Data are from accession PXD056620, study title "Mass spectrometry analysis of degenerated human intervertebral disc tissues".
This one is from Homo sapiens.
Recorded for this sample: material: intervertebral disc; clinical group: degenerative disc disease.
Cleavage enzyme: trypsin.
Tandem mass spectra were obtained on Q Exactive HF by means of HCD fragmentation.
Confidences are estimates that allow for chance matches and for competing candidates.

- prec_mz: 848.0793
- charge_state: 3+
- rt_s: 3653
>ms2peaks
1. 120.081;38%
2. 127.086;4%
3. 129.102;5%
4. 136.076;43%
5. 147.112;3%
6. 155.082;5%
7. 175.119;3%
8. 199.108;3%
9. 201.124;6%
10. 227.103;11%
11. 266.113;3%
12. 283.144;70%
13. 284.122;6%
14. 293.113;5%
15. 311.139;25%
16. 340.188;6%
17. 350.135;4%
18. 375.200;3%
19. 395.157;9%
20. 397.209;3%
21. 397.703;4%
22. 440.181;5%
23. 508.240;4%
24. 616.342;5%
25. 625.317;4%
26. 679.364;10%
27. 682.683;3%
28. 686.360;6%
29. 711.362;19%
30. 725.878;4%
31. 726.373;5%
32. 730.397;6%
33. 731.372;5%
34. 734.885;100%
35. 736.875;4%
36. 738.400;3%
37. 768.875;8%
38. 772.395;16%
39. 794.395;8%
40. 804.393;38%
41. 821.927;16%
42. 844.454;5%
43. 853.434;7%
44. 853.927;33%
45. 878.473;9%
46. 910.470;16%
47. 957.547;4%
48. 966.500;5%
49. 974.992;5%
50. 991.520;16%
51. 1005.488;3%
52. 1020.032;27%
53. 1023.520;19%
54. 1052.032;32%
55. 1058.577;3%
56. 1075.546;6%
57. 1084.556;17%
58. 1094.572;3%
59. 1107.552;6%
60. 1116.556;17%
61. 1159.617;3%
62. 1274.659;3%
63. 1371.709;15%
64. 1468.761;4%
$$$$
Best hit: FYEGPELVADSNVVLDTTM(ox)RGGR
Probability correct: 99%
Theoretical neutral mass: 2541.2170 Da; Mass error: -0.3 ppm; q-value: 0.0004; Protein: Cartilage oligomeric matrix protein (COMP, P49747); Residues: 699-721; Species: Homo sapiens; Residues whose order the peaks leave open: F1-Y2, S11-D16, T17-G22
Assignments:
ion	m/z
imm. F	120.08
internal GP-CO	127.09
imm. Y	136.08
internal GP	155.08
y1	175.12
internal PE-CO	199.11
internal PE	227.10
internal EGP-H2O	266.11
a2	283.14
internal EGP	284.12
internal YE	293.11
b2	311.14
internal PEL	340.19
internal YEG	350.14
internal GPEL	397.21
y7++	397.70
b3	440.18
internal PELVAD	625.32
y13-CH4SO++	679.36
y13++	711.36
y7-CH4SO	730.40
y14-CH4SO++	736.88
y14++	768.88
y15-CH4SO++	772.40
y7	794.40
y15++	804.39
y16-CH4SO++	821.93
y16++	853.93
y17-CH4SO++	878.47
y17++	910.47
y18++	974.99
y19-CH4SO++	991.52
y20-CH4SO++	1020.03
y19++	1023.52
y20++	1052.03
y21-CH4SO++	1084.56
y21-H2O++	1107.55
y21++	1116.56
Probably mixed in: DLPPDTTLLDLQNNK (2+, m/z 848.94): y1 147.11, y3 375.20, y5 616.34, y6 731.37, y7 844.45, b8 853.43, y9 1058.58, y11 1274.66, y12 1371.71, y13 1468.76